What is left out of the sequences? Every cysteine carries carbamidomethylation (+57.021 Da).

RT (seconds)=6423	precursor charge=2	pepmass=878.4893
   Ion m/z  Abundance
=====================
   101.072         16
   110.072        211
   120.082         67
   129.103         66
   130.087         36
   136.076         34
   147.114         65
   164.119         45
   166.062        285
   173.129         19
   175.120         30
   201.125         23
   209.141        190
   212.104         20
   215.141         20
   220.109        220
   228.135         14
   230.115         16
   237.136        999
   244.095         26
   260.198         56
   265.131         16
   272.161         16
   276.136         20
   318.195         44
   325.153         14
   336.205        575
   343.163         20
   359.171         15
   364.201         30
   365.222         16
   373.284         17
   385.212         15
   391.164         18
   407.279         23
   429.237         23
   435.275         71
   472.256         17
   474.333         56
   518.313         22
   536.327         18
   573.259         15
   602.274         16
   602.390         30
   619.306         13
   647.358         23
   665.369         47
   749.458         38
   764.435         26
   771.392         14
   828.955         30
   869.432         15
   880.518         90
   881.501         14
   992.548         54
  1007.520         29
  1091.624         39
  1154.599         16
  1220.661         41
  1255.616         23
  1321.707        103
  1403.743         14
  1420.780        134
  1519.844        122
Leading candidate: VHVVTEVNEFQTLLK
Reliability: very high
Molecular formula: C80H130N20O24; Calculated mass: 1754.9567 Da; Explained intensity: 79%; Source protein: Thioredoxin (TRX1, A0A1D8PU69); Protein's organism: Candida albicans; Order taken from the database: N8-E9
Assignments:
237.136  b2
336.205  b3
110.072  imm(H)
209.141  a2
1420.780  y12
1519.844  y13
1321.707  y11
435.275  b4
120.082  imm(F)
129.103  y1-H2O
147.114  y1
260.198  y2
474.333  y4
992.548  y8
665.369  b6
318.195  b3-H2O
1220.661  y10
1091.624  y9
749.458  y6
130.087  y1-NH3
602.390  y5
828.955  y14(2+)
1007.520  b9
764.435  b7
244.095  int(NE)
429.237  int(VVTE)
201.125  int(VT)
407.279  a4
647.358  b6-H2O
518.313  b5-H2O
212.104  int(QT-H2O)
276.136  int(FQ)
343.163  int(EVN)
215.141  int(TL)
173.129  int(VT-CO)
391.164  int(NEF)
536.327  b5
373.284  y3
1154.599  b10
101.072  imm(Q)
230.115  int(QT)
1403.743  y12-NH3
325.153  int(EVN-H2O)

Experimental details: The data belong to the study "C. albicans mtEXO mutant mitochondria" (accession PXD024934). The biological source of the sample is Candida albicans. Sample details: material: isolated mitochondria; extract: FASP trypsin digest. The proteins were cleaved with trypsin. Tandem mass spectra were obtained on LTQ Orbitrap Elite by means of HCD fragmentation.